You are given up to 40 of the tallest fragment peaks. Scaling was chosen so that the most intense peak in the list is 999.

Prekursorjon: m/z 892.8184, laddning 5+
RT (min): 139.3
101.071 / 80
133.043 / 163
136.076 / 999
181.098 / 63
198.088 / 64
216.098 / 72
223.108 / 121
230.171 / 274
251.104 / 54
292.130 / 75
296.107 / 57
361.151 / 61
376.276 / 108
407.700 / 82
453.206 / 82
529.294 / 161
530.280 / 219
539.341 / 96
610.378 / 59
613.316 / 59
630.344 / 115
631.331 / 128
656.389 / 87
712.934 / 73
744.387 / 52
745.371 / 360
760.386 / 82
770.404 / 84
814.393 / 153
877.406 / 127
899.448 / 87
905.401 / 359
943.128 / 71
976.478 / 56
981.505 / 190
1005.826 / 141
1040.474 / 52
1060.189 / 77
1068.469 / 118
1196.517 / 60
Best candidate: [+229.1629]-N[+0.9840]GQTNC[+57.0215]YQSYSTMSITDC[+57.0215]RETGSSK[+229.1629]YPNC[+57.0215]AYK[+229.1629]
Reliability: likely, 75%
Other candidates: [+229.1629]-NGQ[+0.9840]TNC[+57.0215]YQSYSTMSITDC[+57.0215]RETGSSK[+229.1629]YPNC[+57.0215]AYK[+229.1629] [unlikely, 10%]; [+229.1629]-NGQTN[+0.9840]C[+57.0215]YQSYSTMSITDC[+57.0215]RETGSSK[+229.1629]YPNC[+57.0215]AYK[+229.1629] [unlikely, 5%]
Localization is not certain.
From protein: Ribonuclease pancreatic (RNASE1, P61823)
Position in protein: 93-124
Species: Bos taurus
Annotated peaks under the best match:
101.071 / 80 = imm(Q)
133.043 / 163 = imm(C(cam))
136.076 / 999 = imm(Y)
181.098 / 63 = n/a
198.088 / 64 = int TN-H2O
216.098 / 72 = int TN
223.108 / 121 = int SY-CO
230.171 / 274 = intact tag
251.104 / 54 = int SY
292.130 / 75 = int YQ
296.107 / 57 = n/a
361.151 / 61 = n/a
376.276 / 108 = y1
407.700 / 82 = n/a
453.206 / 82 = n/a
529.294 / 161 = n/a
530.280 / 219 = b3
539.341 / 96 = y2
610.378 / 59 = y3
613.316 / 59 = b4-H2O
630.344 / 115 = n/a
631.331 / 128 = b4
656.389 / 87 = n/a
712.934 / 73 = n/a
744.387 / 52 = n/a
745.371 / 360 = b5
760.386 / 82 = y15^3
770.404 / 84 = y4
814.393 / 153 = n/a
877.406 / 127 = a6
899.448 / 87 = n/a
905.401 / 359 = b6
943.128 / 71 = n/a
976.478 / 56 = y21^3
981.505 / 190 = y6
1005.826 / 141 = n/a
1040.474 / 52 = a7
1060.189 / 77 = n/a
1068.469 / 118 = b7
1196.517 / 60 = b8

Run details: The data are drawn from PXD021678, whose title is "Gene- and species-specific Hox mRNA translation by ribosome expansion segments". Sample source (organism): Mus musculus. Recorded for this sample: strain: C3H/10T1/2; material: cell lysate; extract: 4xS1m aptamer RNA pulldown, RNase A eluate. Digestion: trypsin. Instrument: LTQ Orbitrap Elite (fragmentation by HCD).